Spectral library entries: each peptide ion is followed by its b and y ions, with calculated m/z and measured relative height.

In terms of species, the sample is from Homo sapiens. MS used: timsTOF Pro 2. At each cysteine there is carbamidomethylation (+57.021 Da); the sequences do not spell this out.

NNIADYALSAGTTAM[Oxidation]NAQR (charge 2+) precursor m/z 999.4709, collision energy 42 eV
342.177 661 b3
374.215 999 y3
413.214 480 b4
488.258 584 y4
875.426 506 b8
965.447 428 y9

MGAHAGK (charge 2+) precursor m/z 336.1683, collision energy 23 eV
204.134 192 y2
275.171 211 y3
412.230 192 y4
483.267 423 y5
540.289 999 y6

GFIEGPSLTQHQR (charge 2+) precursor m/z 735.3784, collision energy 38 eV
205.097 469 b2
318.181 772 b3
440.236 802 y3
447.224 969 b4
504.245 151 b5
568.295 741 y4
669.343 999 y5
688.330 590 b7
782.427 469 y6
801.414 530 b8
869.459 303 y7
966.512 863 y8
1023.533 151 y9
1152.576 454 y10
1265.660 151 y11

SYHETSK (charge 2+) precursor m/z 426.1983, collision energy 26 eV
234.145 433 y2
251.103 433 b2
335.193 275 y3
388.162 291 b3
464.235 391 y4
517.204 92 b4
601.294 999 y5
618.252 258 b5
705.284 166 b6
764.357 716 y6

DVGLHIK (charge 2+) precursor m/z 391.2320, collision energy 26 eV
215.103 272 b2
260.197 171 y2
272.124 198 b3
397.256 454 y3
510.340 134 y4
522.267 187 b5
567.361 999 y5
666.430 64 y6

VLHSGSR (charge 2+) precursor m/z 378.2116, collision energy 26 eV
319.172 73 y3
350.219 140 b3
406.204 999 y4
543.263 473 y5
581.304 37 b6
656.347 70 y6